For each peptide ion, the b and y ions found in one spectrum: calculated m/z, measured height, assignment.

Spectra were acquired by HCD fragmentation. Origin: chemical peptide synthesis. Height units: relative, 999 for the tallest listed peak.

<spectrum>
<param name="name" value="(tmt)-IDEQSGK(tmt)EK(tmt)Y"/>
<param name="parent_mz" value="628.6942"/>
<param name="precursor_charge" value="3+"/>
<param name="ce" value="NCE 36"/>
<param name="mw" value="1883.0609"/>
<x>182.081 343.254 458.281 513.323 539.339 541.834 585.350 587.324 608.851 649.379 668.382 673.372 713.901 715.382 771.414 802.414 859.436 1082.661 1169.693</x>
<height>40 320 999 40 420 220 250 360 170 380 270 320 839 300 799 130 90 60 100</height>
<annotation>"y1" "b1" "b2" "y4++" "y2" "y5++" "y6++" "b3" "b7++" "y7++" "y3" "b8++" "y8++" "b4" "y9++" "b5" "b6" "y5" "y6"</annotation>
</spectrum>

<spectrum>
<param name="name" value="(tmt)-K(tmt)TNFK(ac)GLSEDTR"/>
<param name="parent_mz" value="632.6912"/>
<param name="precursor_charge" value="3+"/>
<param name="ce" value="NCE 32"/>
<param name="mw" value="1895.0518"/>
<x>175.119 276.167 294.218 344.742 391.194 401.763 475.297 560.350 587.428 588.861 607.268 645.403 688.919 753.440 777.374 810.953 861.477 947.479</x>
<height>60 999 20 20 20 50 30 120 10 120 20 100 40 30 50 400 20 10</height>
<annotation>"y1" "y2" "b1++" "b2++" "y3" "b3++" "b4++" "b5++" "b1" "b6++" "y5" "b7++" "b8++" "b9++" "y7" "b10++" "b11++" "y8"</annotation>
</spectrum>

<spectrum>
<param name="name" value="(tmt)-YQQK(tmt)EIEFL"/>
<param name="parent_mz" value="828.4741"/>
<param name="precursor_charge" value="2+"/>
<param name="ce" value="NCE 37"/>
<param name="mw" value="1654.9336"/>
<x>132.102 279.170 393.234 503.808 504.302 521.297 568.332 624.871 649.351 689.393 762.927 1006.609 1007.597 1135.651 1263.715 1377.778</x>
<height>20 60 270 160 50 190 999 440 130 869 190 20 60 90 60 10</height>
<annotation>"y1" "y2" "b1" "b4++" "y6++" "y4" "y7++" "b6++" "b3" "b7++" "b8++" "b4" "y6" "b5" "y8" "b7"</annotation>
</spectrum>

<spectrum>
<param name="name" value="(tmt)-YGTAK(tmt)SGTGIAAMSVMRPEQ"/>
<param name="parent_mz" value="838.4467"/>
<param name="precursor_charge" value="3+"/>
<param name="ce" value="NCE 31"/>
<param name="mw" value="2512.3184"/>
<x>147.076 276.119 373.172 393.234 450.255 490.302 529.273 533.818 551.303 562.329 612.853 622.340 641.364 660.313 697.906 733.424 759.382 768.943 834.463 846.414 877.979 927.513 946.500 977.454 982.019 993.034 1032.543 1048.491 1061.053 1071.084 1119.529 1232.613 1289.634 1390.682 1447.703 1534.735</x>
<height>260 40 480 300 100 280 80 170 110 170 240 130 729 150 899 999 130 789 330 260 400 180 120 290 80 230 120 380 430 90 480 90 150 90 90 110</height>
<annotation>"y1" "y2" "y3" "b1" "b2" "b5++" "y4" "b6++" "b3" "b7++" "b8++" "b4" "b9++" "y5" "b10++" "b11++" "y6" "b12++" "b13++" "y7" "b14++" "b15++" "y16++" "y8" "y17++" "b16++" "y18++" "y9" "y19++" "b17++" "y10" "y11" "y12" "y13" "y14" "y15"</annotation>
</spectrum>

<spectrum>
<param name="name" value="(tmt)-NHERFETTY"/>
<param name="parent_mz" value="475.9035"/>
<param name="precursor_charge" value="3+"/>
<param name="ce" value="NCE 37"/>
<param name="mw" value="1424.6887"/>
<x>182.081 241.140 283.129 305.661 344.213 383.712 457.246 481.272 521.767 572.291 610.315 622.815 816.389 945.431 1042.527</x>
<height>809 60 120 70 250 360 120 180 999 240 200 50 20 20 50</height>
<annotation>"y1" "b2++" "y2" "b3++" "b1" "b4++" "b5++" "b2" "b6++" "b7++" "b3" "b8++" "y6" "y7" "b6"</annotation>
</spectrum>

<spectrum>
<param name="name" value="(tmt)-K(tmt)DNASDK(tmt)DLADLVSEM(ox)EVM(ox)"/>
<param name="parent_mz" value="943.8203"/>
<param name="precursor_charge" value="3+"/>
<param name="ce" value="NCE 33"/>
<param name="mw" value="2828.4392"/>
<x>166.053 265.122 294.218 351.731 394.164 408.753 444.271 487.787 541.200 545.301 587.428 702.455 723.930 757.274 781.443 816.498 837.985 873.504 887.535 931.017 974.567 987.559 1037.093 1080.609 1089.594 1145.131 1218.648 1283.170 1332.704</x>
<height>819 569 30 290 40 20 30 20 80 170 70 160 80 30 619 30 130 200 20 999 30 549 609 140 120 270 80 110 30</height>
<annotation>"y1" "y2" "b1++" "b2++" "y3" "b3++" "b4++" "b5++" "y4" "b6++" "b1" "b2" "b7++" "y6" "b8++" "b3" "b9++" "b10++" "b4" "b11++" "b5" "b12++" "b13++" "b14++" "b6" "b15++" "b16++" "b17++" "b18++"</annotation>
</spectrum>

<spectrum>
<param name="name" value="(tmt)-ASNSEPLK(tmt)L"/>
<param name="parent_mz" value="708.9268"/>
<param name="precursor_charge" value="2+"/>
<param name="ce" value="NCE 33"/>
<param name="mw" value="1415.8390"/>
<x>301.207 388.239 489.360 502.282 589.314 643.379 699.497 718.357 815.410 828.539 915.571 928.494 1029.614 1116.646</x>
<height>360 170 190 160 120 999 929 849 40 80 120 80 70 180</height>
<annotation>"b1" "b2" "y2" "b3" "b4" "b8++" "y4" "b5" "b6" "y5" "y6" "b7" "y7" "y8"</annotation>
</spectrum>

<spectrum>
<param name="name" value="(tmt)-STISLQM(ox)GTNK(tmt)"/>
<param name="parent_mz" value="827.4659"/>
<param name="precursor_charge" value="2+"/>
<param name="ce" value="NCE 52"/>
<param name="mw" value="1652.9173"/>
<x>317.202 376.276 418.250 490.319 531.334 591.366 618.366 648.388 731.450 859.509</x>
<height>809 220 999 240 460 70 539 80 110 40</height>
<annotation>"b1" "y1" "b2" "y2" "b3" "y3" "b4" "y4" "b5" "b6"</annotation>
</spectrum>

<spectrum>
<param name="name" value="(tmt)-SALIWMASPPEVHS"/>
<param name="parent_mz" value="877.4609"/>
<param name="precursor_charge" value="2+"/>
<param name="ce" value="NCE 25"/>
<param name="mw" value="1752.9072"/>
<x>243.109 317.202 342.177 501.323 568.273 614.407 665.325 752.357 800.487 823.394 824.940 931.527 954.435 1002.564 1089.596 1140.514 1412.745 1511.813</x>
<height>629 40 150 130 60 260 709 170 190 60 999 150 40 280 689 70 60 60</height>
<annotation>"y2" "b1" "y3" "b3" "y5" "b4" "y6" "y7" "b5" "y8" "b13++" "b6" "y9" "b7" "b8" "y10" "b11" "b12"</annotation>
</spectrum>

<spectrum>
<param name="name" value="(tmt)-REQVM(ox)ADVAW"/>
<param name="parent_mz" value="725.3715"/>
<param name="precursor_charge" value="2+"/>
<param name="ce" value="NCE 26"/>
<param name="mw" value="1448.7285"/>
<x>205.097 276.134 375.203 386.271 445.242 480.760 515.314 538.274 587.808 623.327 643.372 742.441 889.476 960.513 1075.540 1174.609 1245.646</x>
<height>150 160 10 10 30 20 20 999 539 839 20 30 20 20 130 120 150</height>
<annotation>"y1" "y2" "y3" "b1" "b5++" "b6++" "b2" "b7++" "b8++" "b9++" "b3" "b4" "b5" "b6" "b7" "b8" "b9"</annotation>
</spectrum>

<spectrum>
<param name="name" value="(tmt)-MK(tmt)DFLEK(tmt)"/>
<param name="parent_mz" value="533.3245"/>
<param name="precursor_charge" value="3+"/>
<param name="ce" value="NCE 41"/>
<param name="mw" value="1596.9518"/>
<x>359.738 361.211 376.276 417.251 490.786 505.318 547.328 611.849 618.402 619.381 718.469 765.471 833.496 880.498 980.564 1093.648 1222.691</x>
<height>50 130 380 999 170 290 120 100 200 130 20 350 100 120 40 30 20</height>
<annotation>"b2++" "b1" "y1" "b3++" "b4++" "y2" "b5++" "b6++" "y3" "y6++" "b2" "y4" "b3" "y5" "b4" "b5" "b6"</annotation>
</spectrum>

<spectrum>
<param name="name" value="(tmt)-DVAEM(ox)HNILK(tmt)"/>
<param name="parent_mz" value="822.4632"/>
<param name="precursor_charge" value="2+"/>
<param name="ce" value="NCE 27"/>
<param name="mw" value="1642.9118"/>
<x>345.197 376.276 444.266 489.360 515.303 578.287 600.834 602.444 634.829 644.345 650.368 716.487 853.546 928.440 1000.581 1042.483 1129.624 1200.661 1268.651 1299.729</x>
<height>480 999 400 679 310 100 110 230 130 559 340 410 400 190 190 120 140 150 300 200</height>
<annotation>"b1" "y1" "b2" "y2" "b3" "b8++" "y8++" "y3" "b9++" "b4" "y9++" "y4" "y5" "b6" "y6" "b7" "y7" "y8" "b9" "y9"</annotation>
</spectrum>

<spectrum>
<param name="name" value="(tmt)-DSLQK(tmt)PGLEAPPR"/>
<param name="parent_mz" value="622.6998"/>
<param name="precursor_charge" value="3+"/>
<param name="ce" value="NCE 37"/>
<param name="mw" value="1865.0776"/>
<x>175.119 272.172 345.197 369.224 432.229 440.262 515.818 545.313 569.304 592.856 597.364 649.398 661.393 673.372 682.388 713.919 717.935 739.410 749.438 761.451 836.462 846.490</x>
<height>357 71 357 321 214 928 999 214 107 285 107 250 107 285 71 928 71 143 428 357 749 214</height>
<annotation>"y1" "y2" "b1" "y3" "b2" "y4" "b5++" "b3" "y5" "b7++" "y9++" "b8++" "y10++" "b4" "y6" "b9++" "y11++" "y7" "b10++" "y12++" "y8" "b12++"</annotation>
</spectrum>

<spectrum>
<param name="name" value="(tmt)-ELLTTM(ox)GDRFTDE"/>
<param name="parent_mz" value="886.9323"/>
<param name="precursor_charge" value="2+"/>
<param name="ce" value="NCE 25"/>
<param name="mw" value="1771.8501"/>
<x>359.213 472.297 585.381 631.834 667.305 686.429 705.368 755.892 787.476 813.406 839.353 934.512 986.388 1087.436 1106.560 1188.484 1301.568 1414.652</x>
<height>100 80 90 60 160 40 30 70 20 999 20 20 10 10 70 30 20 10</height>
<annotation>"b1" "b2" "b3" "b9++" "y5" "b4" "b10++" "b11++" "b5" "b12++" "y7" "b6" "y8" "y9" "b8" "y10" "y11" "y12"</annotation>
</spectrum>